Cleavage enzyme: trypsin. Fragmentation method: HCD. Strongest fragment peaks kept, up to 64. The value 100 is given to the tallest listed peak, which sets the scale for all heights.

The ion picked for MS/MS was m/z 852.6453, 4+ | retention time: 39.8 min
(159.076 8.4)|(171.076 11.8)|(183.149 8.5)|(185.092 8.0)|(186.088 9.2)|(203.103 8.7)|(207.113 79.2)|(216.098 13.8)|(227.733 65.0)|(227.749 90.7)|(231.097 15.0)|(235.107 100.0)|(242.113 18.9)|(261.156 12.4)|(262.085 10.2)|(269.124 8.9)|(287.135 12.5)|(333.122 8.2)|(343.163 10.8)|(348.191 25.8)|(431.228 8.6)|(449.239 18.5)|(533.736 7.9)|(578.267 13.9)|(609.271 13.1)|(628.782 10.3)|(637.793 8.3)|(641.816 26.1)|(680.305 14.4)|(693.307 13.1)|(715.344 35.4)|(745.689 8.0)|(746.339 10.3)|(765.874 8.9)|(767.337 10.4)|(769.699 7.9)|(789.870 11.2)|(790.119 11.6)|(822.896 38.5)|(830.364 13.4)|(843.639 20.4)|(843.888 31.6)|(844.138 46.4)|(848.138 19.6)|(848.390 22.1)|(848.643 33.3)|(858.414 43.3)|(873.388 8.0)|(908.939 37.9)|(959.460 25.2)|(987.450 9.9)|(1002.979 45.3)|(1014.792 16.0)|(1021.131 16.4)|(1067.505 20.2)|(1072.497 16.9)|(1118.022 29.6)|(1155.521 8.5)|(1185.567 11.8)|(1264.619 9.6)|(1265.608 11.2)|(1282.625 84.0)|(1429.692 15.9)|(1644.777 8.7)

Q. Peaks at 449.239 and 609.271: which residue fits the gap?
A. Measured gap 160.032 versus residue mass 160.031: a match to cysteine (C) with carbamidomethylation.

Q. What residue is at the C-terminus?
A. It is lysine (K).

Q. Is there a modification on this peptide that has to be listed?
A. Yes, specifically carbamidomethylation on C5.

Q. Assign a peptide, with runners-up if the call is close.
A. AYITC(cam)ASFTSATESTTANTFPLLEDHTSENK, very strong

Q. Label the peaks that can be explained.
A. 261.16 is y(2) +NK | 830.36 is y(7) | 1072.50 is y(9) +LE | 1185.57 is y(10) +L | 1282.63 is y(11) +P | 641.82 is y(11) 2+ | 1429.69 is y(12) +F | 765.87 is y(13) 2+ +T | 1644.78 is y(14) +N | 822.90 is y(14) 2+ | 858.41 is y(15) 2+ +A | 908.94 is y(16) 2+ +T | 959.46 is y(17) 2+ +T | 1002.98 is y(18) 2+ +S | 1067.51 is y(19) 2+ +E | 1118.02 is y(20) 2+ +T | 745.69 is y(20) 3+ | 235.11 is b(2) +AY | 348.19 is b(3) +I | 449.24 is b(4) +T | 609.27 is b(5) +C(cam) | 680.31 is b(6) +A | 767.34 is b(7) +S | 1264.62 is y(11)-H2O | 1265.61 is y(11)-NH3 | 431.23 is b(4)-H2O | 1155.52 is b(11)-H2O | 207.11 is a(2) | 848.14 is parent-H2O 4+ | 848.39 is parent-NH3 4+ | 159.08 is int. AS | 185.09 is int. TT-H2O | 186.09 is int. AN | 203.10 is int. TT | 216.10 is int. NT | 231.10 is int. TE | 262.09 is int. TC(cam) | 269.12 is int. TAN-H2O | 287.14 is int. TAN | 333.12 is int. TC(cam)A | 848.64 is parent-NH3 4+ 13C

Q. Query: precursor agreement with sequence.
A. Calculated m/z 852.6451 implies an error of +0.3 ppm.

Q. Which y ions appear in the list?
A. y2, y7, y9, y10, y11, y12, y13, y14, y15, y16, y17, y18, y19 and y20.

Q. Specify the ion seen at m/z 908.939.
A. At m/z 908.939: y(16) 2+, corresponding to the last 16 residues (TANTFPLLEDHTSENK), charge 2+.

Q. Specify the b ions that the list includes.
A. b2, b3, b4, b5, b6 and b7.